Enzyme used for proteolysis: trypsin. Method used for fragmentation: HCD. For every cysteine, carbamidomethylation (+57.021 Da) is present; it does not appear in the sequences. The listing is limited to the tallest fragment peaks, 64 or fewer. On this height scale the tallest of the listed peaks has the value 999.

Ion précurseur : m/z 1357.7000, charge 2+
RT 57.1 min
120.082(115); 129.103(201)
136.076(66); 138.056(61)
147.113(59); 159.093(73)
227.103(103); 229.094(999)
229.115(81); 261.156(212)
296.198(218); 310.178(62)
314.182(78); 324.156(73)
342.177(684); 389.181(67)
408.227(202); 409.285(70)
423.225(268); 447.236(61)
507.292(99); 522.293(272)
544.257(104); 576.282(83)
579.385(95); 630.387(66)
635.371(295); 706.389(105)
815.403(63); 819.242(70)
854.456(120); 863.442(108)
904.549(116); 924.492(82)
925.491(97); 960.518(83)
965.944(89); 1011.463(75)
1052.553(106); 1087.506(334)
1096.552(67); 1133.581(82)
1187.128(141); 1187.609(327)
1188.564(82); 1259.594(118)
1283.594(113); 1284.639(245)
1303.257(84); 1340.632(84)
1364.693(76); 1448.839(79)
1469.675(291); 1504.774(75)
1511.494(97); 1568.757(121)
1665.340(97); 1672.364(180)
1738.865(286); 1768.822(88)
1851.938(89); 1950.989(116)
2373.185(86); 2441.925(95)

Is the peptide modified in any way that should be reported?
Yes, namely oxidation on M17.

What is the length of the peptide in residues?
The peptide is 24 residues long.

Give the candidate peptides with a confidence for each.
* NNIPEPVVIGIVWSSVM(+15.99)STVEWNK | 0.99

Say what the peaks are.
b2 229.094; b3 342.177; y12 1469.675; y15 1738.865; int(PEPVV) 522.293; int(PEPV) 423.225; int(PVV) 296.198; y2 261.156; y1-H2O 129.103; y21^2+ 1187.128; y13 1568.757; y17 1950.989; y11 1283.594; y7 863.442; int(PVVIGI) 579.385; b17 1851.938; y21 2373.185; y4 576.282; a3 314.182; imm W 159.093; int(PEP) 324.156; int(PVVI) 409.285; y3 447.236; y1 147.113